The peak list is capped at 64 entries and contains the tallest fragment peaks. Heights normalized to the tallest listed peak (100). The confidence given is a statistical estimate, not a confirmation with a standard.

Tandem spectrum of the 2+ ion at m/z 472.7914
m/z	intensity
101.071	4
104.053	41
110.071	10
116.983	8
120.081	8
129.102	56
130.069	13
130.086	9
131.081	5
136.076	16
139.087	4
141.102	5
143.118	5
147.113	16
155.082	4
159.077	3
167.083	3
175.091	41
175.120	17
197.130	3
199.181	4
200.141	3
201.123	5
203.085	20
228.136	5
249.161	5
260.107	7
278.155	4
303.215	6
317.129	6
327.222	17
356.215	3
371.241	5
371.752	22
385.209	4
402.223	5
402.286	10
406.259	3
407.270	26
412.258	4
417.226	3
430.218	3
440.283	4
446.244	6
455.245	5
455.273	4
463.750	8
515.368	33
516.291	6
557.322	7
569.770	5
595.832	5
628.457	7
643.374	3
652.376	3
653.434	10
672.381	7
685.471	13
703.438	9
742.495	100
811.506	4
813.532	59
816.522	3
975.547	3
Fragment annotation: [(175.120, "y(1) +R"), (303.215, "y(2) +K"), (402.286, "y(3) +V"), (515.368, "y(4) +L"), (628.457, "y(5) +I"), (685.471, "y(6) +G"), (742.495, "y(7) +G"), (371.752, "y(7)²⁺"), (813.532, "y(8) +A"), (407.270, "y(8)²⁺"), (203.085, "b(2) +MA"), (260.107, "b(3) +G"), (317.129, "b(4) +G"), (430.218, "b(5) +I"), (175.091, "a(2)"), (228.136, "internal-GGI"), (104.053, "imm. M")]
Candidate: MAGGILVKR
Confidence: almost certain
Alternative assignments: none in contention
PTMs: none
Theoretical neutral mass: 943.5637 Da
Matched intensity: 56%
Source protein: Prefoldin subunit beta (pfdB, Q6M0M5)
Residues: 56-64
Observed mass: 943.568 Da
Order taken from the database: none

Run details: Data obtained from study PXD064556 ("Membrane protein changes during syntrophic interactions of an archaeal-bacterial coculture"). The study covers Nitratidesulfovibrio vulgaris str. Hildenborough and Methanococcus maripaludis S2. The sample: treatment: monoculture; material: whole cells; medium: CCMA medium, anaerobic, 37 °C; time: stationary phase. Protein digestion was performed with trypsin. Which instrument and fragmentation? Orbitrap Exploris 480 and HCD.